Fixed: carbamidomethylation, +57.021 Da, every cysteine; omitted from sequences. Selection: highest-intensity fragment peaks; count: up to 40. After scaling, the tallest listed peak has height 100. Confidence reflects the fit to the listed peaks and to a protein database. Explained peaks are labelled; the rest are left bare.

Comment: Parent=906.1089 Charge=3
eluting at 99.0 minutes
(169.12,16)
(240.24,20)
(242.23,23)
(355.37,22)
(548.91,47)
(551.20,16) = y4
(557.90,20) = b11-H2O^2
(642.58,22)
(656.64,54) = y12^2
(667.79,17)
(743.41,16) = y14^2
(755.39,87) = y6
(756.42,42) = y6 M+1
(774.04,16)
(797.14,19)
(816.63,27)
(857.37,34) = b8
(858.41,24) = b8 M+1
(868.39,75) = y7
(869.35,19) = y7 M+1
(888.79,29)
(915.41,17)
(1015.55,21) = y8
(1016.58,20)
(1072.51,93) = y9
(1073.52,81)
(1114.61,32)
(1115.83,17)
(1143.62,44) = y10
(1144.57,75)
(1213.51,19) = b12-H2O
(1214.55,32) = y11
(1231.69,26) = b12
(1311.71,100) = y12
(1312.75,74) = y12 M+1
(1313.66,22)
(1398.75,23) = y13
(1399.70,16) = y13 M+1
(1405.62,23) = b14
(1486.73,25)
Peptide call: YASHNNGITSSVSSPAAGFIGFQFTR 90%
Modifications: none
Formula: C121H178N34O38
Calculated mass: 2715.3041 Da
Error: +0.3 ppm
Backbone bonds with an ion: 11 of 25
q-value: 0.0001
Neutral mass: 2715.305 Da
Residues the ladder does not order: Y1-I8, T9-V12, G21-F22, Q23-R26

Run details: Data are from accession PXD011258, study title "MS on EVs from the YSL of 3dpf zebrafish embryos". The origin of the sample is Danio rerio. The sample: material: extracellular vesicles. Cleavage enzyme: trypsin. Instrument used: LTQ Orbitrap. Fragmentation used: HCD. Low-resolution MS/MS; allow 0.5 m/z on fragment masses.